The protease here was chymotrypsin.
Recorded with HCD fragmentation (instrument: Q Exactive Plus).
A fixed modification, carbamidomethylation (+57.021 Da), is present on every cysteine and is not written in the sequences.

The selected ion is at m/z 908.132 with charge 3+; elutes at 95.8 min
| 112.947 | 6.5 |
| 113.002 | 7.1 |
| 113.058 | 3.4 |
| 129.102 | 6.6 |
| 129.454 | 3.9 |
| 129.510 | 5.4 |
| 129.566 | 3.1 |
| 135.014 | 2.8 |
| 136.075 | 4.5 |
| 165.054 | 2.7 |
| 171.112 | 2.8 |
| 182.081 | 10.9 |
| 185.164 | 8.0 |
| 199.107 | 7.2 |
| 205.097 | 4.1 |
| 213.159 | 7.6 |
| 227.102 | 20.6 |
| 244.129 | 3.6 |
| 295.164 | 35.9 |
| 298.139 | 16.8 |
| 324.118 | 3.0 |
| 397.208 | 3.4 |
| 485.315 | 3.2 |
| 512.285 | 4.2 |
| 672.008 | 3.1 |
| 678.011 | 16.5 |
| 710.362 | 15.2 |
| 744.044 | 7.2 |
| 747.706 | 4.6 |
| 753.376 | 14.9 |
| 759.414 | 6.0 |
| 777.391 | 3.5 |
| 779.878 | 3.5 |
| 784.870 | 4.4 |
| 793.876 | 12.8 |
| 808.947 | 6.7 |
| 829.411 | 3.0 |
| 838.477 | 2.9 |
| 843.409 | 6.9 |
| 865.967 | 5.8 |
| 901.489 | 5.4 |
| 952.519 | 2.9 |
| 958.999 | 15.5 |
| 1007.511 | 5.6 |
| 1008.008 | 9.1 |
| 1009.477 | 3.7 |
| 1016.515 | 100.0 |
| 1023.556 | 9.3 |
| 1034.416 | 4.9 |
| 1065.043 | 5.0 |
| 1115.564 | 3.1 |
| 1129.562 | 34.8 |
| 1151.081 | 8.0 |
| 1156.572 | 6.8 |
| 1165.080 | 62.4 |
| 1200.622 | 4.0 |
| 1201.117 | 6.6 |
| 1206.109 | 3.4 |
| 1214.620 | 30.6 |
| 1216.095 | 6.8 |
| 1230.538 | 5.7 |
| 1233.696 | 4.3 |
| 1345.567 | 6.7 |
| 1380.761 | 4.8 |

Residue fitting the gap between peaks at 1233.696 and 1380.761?
Measured gap 147.065 versus residue mass 147.068: a match to phenylalanine (F).

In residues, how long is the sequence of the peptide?
Length: 25 residues.

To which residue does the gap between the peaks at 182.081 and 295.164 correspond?
Observed difference: 113.083. Matching residue: leucine or isoleucine (L/I). Residue mass: 113.084.

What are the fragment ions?
136.075 imm Y, 171.112 a2, 182.081 y1, 185.164 internal-VI-CO, 199.107 b2, 213.159 internal-VI, 227.102 internal-PE, 295.164 y2, 298.139 internal-PEA, 397.208 internal-PEAV, 512.285 b10^2+, 759.414 b14^2+, 808.947 b15^2+, 838.477 b8, 865.967 b16^2+, 901.489 b17^2+, 952.519 b9, 958.999 b18^2+, 1007.511 b19-H2O^2+, 1008.008 b19-NH3^2+, 1016.515 b19^2+, 1023.556 b10, 1065.043 b20^2+, 1129.562 b21^2+, 1156.572 b22-NH3^2+, 1165.080 b22^2+, 1206.109 b23-NH3^2+, 1214.620 b23^2+, 1233.696 b12, 1380.761 b13

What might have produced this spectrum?
  PTDVARVVNAPIFHVNADDPEAVIY (confidence 99%)

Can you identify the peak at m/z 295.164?
The m/z 295.164 peak is y2, meaning the last 2 residues (IY), charge 1+.

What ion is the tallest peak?
m/z 1016.515 is due to b19^2+, that is, the first 19 residues (PTDVARVVNAPIFHVNADD), charge 2+.

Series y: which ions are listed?
y1 and y2.